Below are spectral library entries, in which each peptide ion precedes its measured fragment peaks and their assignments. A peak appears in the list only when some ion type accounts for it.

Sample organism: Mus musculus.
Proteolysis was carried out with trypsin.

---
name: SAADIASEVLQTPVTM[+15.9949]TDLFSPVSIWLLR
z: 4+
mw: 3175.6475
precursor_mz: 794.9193
mz_values: [101.0712,120.0809,131.0815,159.0763,159.0914,169.1334,175.1188,185.0918,197.1282,201.1231,217.0801,229.1179,230.1133,242.1495,249.0904,266.1491,284.1609,288.2024,298.1757,300.1536,316.1500,327.1302,343.1974,345.1401,387.1884,401.2869,430.2306,440.2130,458.2245,465.1647,492.3059,511.2496,529.2607,535.8201,546.2618,587.3666,616.2967,661.2845,700.4518,727.3234,745.3317,787.4823,826.3960,844.4019,886.5524,957.4875,983.6028,996.0341,996.5399,1070.6353,1217.7053,1330.7935]
intensity_values: [8,67,28,38,10,32,18,12,18,11,7,7,17,11,10,7,9,10,11,7,6,7,7,31,10,11,11,11,15,13,26,9,13,8,6,33,7,23,14,11,16,62,11,25,17,9,100,6,11,58,31,8]
annotation: ["imm(Q)","imm(F)","a2","b2","imm(W)","internal-PV-CO","y1","internal-SP","internal-PV","internal-VT","internal-SE","internal-DI","b3","internal-LQ","internal-TM[+15.9949]","internal-SPV-H2O","internal-SPV","y2","internal-TPV","internal-ADI","internal-SEV","b4-H2O","internal-LQT","b4","internal-DIAS","y3","a5","b5-H2O","b5","internal-TM[+15.9949]TD","y8^2","b6-H2O","b6","y9^2","internal-PVTM[+15.9949]T","y4","b7","internal-PVTM[+15.9949]TD","y5","b8-H2O","b8","y6","b9-H2O","b9","y7","b10","y8","y17^2","y17^2 13C","y9","y10","y11"]
Certainty: near certain

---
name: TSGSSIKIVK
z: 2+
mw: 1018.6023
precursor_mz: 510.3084
mz_values: [129.1022,130.0862,147.1129,161.0918,171.0764,189.0863,228.0970,246.1809,416.2671,459.7847,644.3215,774.5021,831.5291,918.5709]
intensity_values: [100,38,63,52,12,35,15,10,16,35,13,14,50,8]
annotation: ["y1-H2O","y1-NH3","y1","a2","b2-H2O","b2","b3-H2O","y2","y8^2","y9^2","b7-NH3","y7","y8","y9"]
Certainty: near certain

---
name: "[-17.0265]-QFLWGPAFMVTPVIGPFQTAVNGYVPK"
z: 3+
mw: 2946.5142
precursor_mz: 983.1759
mz_values: [120.0807,129.1022,136.0755,147.1124,155.0813,159.0914,169.0969,169.1330,197.1282,226.1181,226.1551,244.1653,298.1743,300.1703,310.2113,316.1646,343.2333,372.1908,373.1877,412.1967,430.2092,447.2053,530.2769,546.2737,558.2711,563.3161,615.2923,644.3407,647.3184,677.3628,712.3455,783.3806,847.4751,930.4557,948.5188,1076.5675,1320.6940,1377.7146,1378.7065,1686.9038]
intensity_values: [7,8,6,9,8,100,6,10,15,8,9,71,6,7,5,13,9,14,18,6,6,10,15,9,37,12,35,6,8,8,7,15,6,9,9,5,8,14,22,5]
annotation: ["imm(F)","y1-H2O","imm(Y)","y1","internal-GP","imm(W)","internal-PA","internal-PV-CO","internal-PV","internal-GPA","y2-H2O","y2","internal-VTP","internal-LW","internal-PVI","internal-PAF","y3","b3","internal-PFQ","internal-WGPA","internal-GPFQ","internal-PAFM","y10-NH3^2","internal-PAFMV","b4","y5","b5","internal-PFQTAV","internal-PAFMVT","y6","b6","b7","y8","b8","y9","y10","y12","y13","y13 13C","y16"]
Certainty: near certain

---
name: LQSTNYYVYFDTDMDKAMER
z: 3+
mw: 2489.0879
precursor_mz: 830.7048
mz_values: [101.0713,102.0553,120.0806,136.0757,175.1186,216.0975,225.1240,235.1438,242.1491,250.1176,263.1386,278.1114,303.1294,329.1825,379.1621,426.2001,441.1783,466.1928,506.2381,548.7392,606.2528,634.3363,679.7930,749.3636,761.3219,810.8582,880.3999,892.3824,995.4287,1030.9412,1096.4757,1116.4851,1124.9825,1211.4960,1358.5681,1521.6383,1620.7113,1783.7435]
intensity_values: [11,10,41,100,32,18,35,26,66,16,16,12,16,15,13,15,22,22,22,10,11,36,30,14,42,23,23,24,17,13,37,10,20,48,52,60,25,13]
annotation: ["imm(Q)","imm(E)","imm(F)","imm(Y)","y1","internal-QS","b2-NH3","internal-YV-CO","b2","internal-NY-CO","internal-YV","internal-NY","internal-STN","b3","internal-TNY","internal-YYV","internal-NYY","internal-STNY","y4","y9^2","y10^2","y5","y11^2","y6","y12^2","y13^2","y7","y14^2","y8","y16^2","y9","y18-NH3^2","y18^2","y10","y11","y12","y13","y14"]
Certainty: near certain